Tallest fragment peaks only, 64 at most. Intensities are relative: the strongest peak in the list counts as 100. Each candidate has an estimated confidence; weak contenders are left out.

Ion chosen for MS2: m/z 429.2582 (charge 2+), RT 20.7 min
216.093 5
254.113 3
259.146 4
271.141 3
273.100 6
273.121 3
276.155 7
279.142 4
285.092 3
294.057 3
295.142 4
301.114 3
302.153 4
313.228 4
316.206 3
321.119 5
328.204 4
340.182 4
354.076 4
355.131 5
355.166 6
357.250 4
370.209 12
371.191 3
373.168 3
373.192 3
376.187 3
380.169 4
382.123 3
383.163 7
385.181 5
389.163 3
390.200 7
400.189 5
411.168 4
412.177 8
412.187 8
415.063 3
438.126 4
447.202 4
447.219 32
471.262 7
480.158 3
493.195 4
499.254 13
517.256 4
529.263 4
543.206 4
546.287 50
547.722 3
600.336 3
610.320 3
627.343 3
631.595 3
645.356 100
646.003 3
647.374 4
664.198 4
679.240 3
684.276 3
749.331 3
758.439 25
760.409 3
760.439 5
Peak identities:
271.141: int(VGN)
276.155: y2
301.114: int(GNE)
370.209: int(VVGN)
373.168: y3-NH3
390.200: y3
447.219: y4
529.263: y5-NH3
546.287: y5
627.343: y6-H2O
645.356: y6
758.439: y7
Likeliest peptide: VIVVGNEK [very high]
Elemental formula: C38H68N10O12
Monoisotopic mass: 856.5018 Da
Matched intensity: 53%
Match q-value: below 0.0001
Source protein: Division plane positioning ATPase MipZ (mipZ, A0A0H3CA70)
Position in protein: 6-13
Neutral mass: 856.502 Da
Residues the ladder does not order: E7-K8

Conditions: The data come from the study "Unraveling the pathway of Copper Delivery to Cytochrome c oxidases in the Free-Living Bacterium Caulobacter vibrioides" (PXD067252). Species of origin: Caulobacter vibrioides NA1000. Sample details: strain: NA1000; material: whole cells. The protein sample was treated with trypsin for digestion. Acquisition instrument: timsTOF Pro.